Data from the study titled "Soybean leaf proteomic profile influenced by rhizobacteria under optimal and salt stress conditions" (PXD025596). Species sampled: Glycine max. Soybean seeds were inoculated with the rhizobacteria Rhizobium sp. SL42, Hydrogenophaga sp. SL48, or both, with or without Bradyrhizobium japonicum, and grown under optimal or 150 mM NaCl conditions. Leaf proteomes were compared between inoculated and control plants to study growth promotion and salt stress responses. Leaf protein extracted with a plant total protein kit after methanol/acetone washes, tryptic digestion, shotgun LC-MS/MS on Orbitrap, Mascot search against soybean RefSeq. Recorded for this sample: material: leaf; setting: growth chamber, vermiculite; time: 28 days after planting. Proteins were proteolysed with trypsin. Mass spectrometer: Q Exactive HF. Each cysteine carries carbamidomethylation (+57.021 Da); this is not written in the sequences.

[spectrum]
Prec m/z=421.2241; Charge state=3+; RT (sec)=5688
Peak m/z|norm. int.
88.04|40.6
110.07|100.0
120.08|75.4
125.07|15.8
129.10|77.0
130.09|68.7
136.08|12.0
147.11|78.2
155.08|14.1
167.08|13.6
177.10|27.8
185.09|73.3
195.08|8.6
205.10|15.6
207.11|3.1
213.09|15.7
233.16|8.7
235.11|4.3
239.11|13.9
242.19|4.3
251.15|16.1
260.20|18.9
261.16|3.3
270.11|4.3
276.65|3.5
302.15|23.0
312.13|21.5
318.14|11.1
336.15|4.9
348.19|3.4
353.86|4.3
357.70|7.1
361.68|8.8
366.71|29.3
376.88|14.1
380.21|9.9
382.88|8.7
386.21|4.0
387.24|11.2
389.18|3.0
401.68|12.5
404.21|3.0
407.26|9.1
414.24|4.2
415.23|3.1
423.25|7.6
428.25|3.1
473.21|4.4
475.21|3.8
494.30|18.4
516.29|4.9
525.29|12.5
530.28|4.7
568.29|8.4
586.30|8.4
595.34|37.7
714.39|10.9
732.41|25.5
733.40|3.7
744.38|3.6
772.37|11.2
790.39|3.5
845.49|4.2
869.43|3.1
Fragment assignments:
147.11	y1
260.20	y2
407.26	y3
494.30	y4
595.34	y5
732.41	y6
366.71	y6(2+)
845.49	y7
423.25	y7(2+)
525.29	y9(2+)
382.88	y10(3+)
213.09	b2
270.11	b3
129.10	y1-H2O
130.09	y1-NH3
242.19	y2-H2O
714.39	y6-H2O
357.70	y6-H2O(2+)
414.24	y7-H2O(2+)
516.29	y9-H2O(2+)
195.08	b2-H2O
88.04	a1
185.09	a2
155.08	int(PG)
177.10	int(GF-CO)
205.10	int(GF)
207.11	int(SF-CO)
233.16	int(FI-CO)
235.11	int(SF)
239.11	int(HT)
251.15	int(IH)
261.16	int(FI)
302.15	int(PGF)
318.14	int(TSF-H2O)
336.15	int(TSF)
348.19	int(SFL)
415.23	int(PGFI)
473.21	int(HTSF)
110.07	immonium H
120.08	immonium F
Candidates:
#1 DPGFIHTSFLK (prob. 0.99)
Mods: none
Matched intensity: 83%
Bonds covered: 10 of 10
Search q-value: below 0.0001
Measured neutral mass: 1260.650 Da
Order taken from the database: none